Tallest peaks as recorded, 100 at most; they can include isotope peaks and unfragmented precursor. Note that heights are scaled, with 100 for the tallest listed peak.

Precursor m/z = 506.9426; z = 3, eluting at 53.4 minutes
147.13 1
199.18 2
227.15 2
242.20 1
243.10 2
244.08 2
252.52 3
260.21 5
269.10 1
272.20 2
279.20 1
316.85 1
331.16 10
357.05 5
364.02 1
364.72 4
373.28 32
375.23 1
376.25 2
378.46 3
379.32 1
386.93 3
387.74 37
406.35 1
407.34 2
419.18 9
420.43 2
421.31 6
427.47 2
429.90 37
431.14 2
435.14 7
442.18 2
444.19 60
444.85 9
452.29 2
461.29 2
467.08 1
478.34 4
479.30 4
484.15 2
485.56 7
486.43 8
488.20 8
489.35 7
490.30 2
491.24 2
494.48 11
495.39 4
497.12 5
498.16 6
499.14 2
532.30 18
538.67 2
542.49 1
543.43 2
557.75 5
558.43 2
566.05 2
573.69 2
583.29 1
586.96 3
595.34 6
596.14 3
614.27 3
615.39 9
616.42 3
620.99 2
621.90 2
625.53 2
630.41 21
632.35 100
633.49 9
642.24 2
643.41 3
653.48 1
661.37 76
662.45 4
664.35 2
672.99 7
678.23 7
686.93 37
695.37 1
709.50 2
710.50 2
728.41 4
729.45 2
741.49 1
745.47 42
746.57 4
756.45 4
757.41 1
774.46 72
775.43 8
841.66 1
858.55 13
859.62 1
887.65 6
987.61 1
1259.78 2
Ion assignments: 260.21 is y2 | 331.16 is b5^2 | 373.28 is y6^2 | 387.74 is b6^2 | 419.18 is b3 | 429.90 is y7^2 | 444.19 is b7^2 | 494.48 is y8^2 | 532.30 is b4 | 566.05 is b9^2 | 614.27 is y5-18 | 615.39 is y10-18^2 or y5-17 | 630.41 is b10^2 | 632.35 is y5 | 633.49 is y5 13C | 643.41 is b5-18 | 661.37 is b5 | 662.45 is b5 13C | 672.99 is y11-18^2 | 686.93 is b11^2 | 728.41 is y6-17 | 729.45 is y6-17 13C | 745.47 is y6 | 746.57 is y6 13C | 756.45 is b6-18 | 774.46 is b6 | 775.43 is b6 13C | 858.55 is y7 | 859.62 is y7 13C | 887.65 is b7 | 987.61 is y8 | 1259.78 is b10
Potential peptides:
#1 RDFIELIENEIK [99%]
PTMs: none
Molecular formula: C68H111N17O22
Precursor mass error: -2.0 ppm
Matched intensity: 77%
From protein: Sporulation inhibitor sda (sda, Q7WY62)
Species: Bacillus subtilis
Observed mass: 1517.806 Da

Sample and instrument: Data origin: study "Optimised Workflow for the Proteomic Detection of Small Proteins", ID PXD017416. Sample from Bacillus subtilis subsp. subtilis str. 168. Sample details: strain: 168 trp+; material: cells (intracellular proteins); extract: Lys-C digest; method: LTQ Orbitrap Elite, CID. Ion dissociation was performed by CID. Fragments were measured at unit resolution, so match them within 0.5 m/z.